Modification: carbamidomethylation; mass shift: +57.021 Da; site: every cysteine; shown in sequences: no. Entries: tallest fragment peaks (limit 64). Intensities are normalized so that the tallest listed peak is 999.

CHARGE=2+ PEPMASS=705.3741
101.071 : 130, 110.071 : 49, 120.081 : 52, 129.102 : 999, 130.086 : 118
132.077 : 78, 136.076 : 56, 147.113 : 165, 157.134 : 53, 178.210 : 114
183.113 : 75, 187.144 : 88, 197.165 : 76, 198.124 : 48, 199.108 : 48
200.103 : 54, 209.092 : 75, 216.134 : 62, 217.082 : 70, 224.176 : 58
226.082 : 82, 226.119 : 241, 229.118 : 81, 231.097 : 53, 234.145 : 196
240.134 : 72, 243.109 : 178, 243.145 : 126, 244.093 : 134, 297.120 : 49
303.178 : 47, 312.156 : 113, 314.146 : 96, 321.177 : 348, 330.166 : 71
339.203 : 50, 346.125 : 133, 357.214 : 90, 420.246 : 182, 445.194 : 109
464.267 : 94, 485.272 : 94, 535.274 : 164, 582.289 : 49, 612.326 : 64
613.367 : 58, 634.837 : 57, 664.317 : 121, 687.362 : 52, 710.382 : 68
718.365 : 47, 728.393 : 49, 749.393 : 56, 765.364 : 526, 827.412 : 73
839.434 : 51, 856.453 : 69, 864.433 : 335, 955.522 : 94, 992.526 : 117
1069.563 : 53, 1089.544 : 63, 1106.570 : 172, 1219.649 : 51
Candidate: IDTN[+0.9840]LFTALVSKS, fairly high, 90%
Formula: C63H104N14O22
Precursor error: -8.0 ppm
Intensity explained: 16%
Measured neutral mass: 1408.734 Da
Residues whose order the peaks leave open: I1-D2, L5-L9, K12-S13
Fragment matches:
234.145: y2 +KS
321.177: y3 +S
420.246: y4 +V
229.118: b2 +ID
330.166: b3 +T
445.194: b4 +N[+0.9840]
216.134: y2-18
312.156: b3-18
120.081: imm F

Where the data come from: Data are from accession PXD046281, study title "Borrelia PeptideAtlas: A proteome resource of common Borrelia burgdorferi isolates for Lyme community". The sample was prepared from Borreliella burgdorferi. The sample: run type: fraction series; strain: B31-5A4; extract: total proteome, high pH reversed-phase fractionation; fraction: fraction 6.